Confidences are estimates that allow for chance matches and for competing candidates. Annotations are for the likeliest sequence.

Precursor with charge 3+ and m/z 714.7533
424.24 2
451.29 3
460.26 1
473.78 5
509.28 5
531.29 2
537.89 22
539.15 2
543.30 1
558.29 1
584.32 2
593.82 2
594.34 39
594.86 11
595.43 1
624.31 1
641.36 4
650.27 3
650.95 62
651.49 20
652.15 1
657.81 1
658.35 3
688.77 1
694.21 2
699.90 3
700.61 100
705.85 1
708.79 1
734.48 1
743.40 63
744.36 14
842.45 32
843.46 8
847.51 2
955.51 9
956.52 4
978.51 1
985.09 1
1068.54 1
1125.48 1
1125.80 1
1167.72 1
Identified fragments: {"743.40": "y7+", "842.45": "y8+", "955.51": "y9+", "847.51": "b6+", "473.78": "b7++", "509.28": "b8++", "537.89": "b9++", "594.34": "b10++", "650.95": "b11++", "700.61": "b12++", "744.36": "y7+ isotope", "843.46": "y8+ isotope", "956.52": "y9+ isotope"}
Call: (+304.21)-STLAGIVAGLLVPDAGEVR (confident)
Mods: a TMTpro tag on the N-terminus
Mass error: +0.0 ppm
Matched intensity: 82%
Protein: ABC transporter ATP-binding protein (KY5_2386c, A0A291Q7J4)
Species: Streptomyces formicae
Neutral mass: 2141.238 Da

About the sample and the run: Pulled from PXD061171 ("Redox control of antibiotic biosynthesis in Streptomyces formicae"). Sample origin: Streptomyces formicae. Digest: trypsin. Measured on Orbitrap Eclipse (CID). Fragments were measured at unit resolution, so match them within 0.5 m/z.